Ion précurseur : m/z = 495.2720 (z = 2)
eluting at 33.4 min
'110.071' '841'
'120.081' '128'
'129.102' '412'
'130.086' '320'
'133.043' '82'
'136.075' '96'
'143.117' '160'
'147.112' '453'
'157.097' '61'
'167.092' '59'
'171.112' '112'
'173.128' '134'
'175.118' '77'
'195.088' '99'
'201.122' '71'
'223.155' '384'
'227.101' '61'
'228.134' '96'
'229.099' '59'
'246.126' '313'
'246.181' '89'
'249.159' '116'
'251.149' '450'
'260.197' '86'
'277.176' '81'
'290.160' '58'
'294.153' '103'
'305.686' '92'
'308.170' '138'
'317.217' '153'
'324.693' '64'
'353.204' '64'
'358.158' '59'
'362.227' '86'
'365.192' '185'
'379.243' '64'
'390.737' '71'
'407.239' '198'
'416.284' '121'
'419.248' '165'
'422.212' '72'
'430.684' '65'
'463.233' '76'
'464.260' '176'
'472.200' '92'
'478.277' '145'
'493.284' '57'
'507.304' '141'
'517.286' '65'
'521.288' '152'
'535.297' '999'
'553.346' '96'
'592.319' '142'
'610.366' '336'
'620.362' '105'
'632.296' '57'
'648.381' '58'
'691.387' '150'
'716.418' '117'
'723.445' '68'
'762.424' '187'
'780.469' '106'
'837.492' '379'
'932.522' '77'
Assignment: C(+57.02)LDELVLK [fairly confident, 90%]
Theoretical neutral mass: 988.5263 Da
Precursor mass error: +3.2 ppm
Share of listed intensity explained: 17%
Bonds covered: 3 of 7
Observed mass: 988.529 Da
Stretches of unproven order: C1-L2, D3-V6
Annotation:
'110.071' '841' <unknown>
'120.081' '128' <unknown>
'129.102' '412' <y1-H2O+>
'130.086' '320' <y1-NH3+>
'133.043' '82' <a1+>
'136.075' '96' <unknown>
'143.117' '160' <unknown>
'147.112' '453' <y1+>
'157.097' '61' <unknown>
'167.092' '59' <unknown>
'171.112' '112' <unknown>
'173.128' '134' <unknown>
'175.118' '77' <unknown>
'195.088' '99' <unknown>
'201.122' '71' <unknown>
'223.155' '384' <unknown>
'227.101' '61' <unknown>
'228.134' '96' <unknown>
'229.099' '59' <unknown>
'246.126' '313' <a2+>
'246.181' '89' <unknown>
'249.159' '116' <unknown>
'251.149' '450' <unknown>
'260.197' '86' <y2+>
'277.176' '81' <unknown>
'290.160' '58' <unknown>
'294.153' '103' <unknown>
'305.686' '92' <unknown>
'308.170' '138' <unknown>
'317.217' '153' <unknown>
'324.693' '64' <unknown>
'353.204' '64' <unknown>
'358.158' '59' <unknown>
'362.227' '86' <unknown>
'365.192' '185' <unknown>
'379.243' '64' <unknown>
'390.737' '71' <unknown>
'407.239' '198' <unknown>
'416.284' '121' <unknown>
'419.248' '165' <unknown>
'422.212' '72' <unknown>
'430.684' '65' <unknown>
'463.233' '76' <unknown>
'464.260' '176' <unknown>
'472.200' '92' <unknown>
'478.277' '145' <unknown>
'493.284' '57' <unknown>
'507.304' '141' <unknown>
'517.286' '65' <unknown>
'521.288' '152' <unknown>
'535.297' '999' <unknown>
'553.346' '96' <unknown>
'592.319' '142' <unknown>
'610.366' '336' <unknown>
'620.362' '105' <unknown>
'632.296' '57' <unknown>
'648.381' '58' <unknown>
'691.387' '150' <unknown>
'716.418' '117' <y6+>
'723.445' '68' <unknown>
'762.424' '187' <unknown>
'780.469' '106' <unknown>
'837.492' '379' <unknown>
'932.522' '77' <unknown>
Another precursor seems to contribute: HLGVAGLGGLGHVAVK (3+), giving y2+ 246.181, b2+ 251.149, b3+ 308.170, y3+ 317.217, b4+ 407.239, y4+ 416.284, b5+ 478.277, b6+ 535.297, y5+ 553.346, y6+ 610.366, b7+ 648.381, b9+ 762.424, y8+ 780.469, y9+ 837.492

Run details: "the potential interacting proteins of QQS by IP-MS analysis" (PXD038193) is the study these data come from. Species: Arabidopsis thaliana. Digestion enzyme: trypsin. The fragmentation method was HCD, and the measurements were made on LTQ.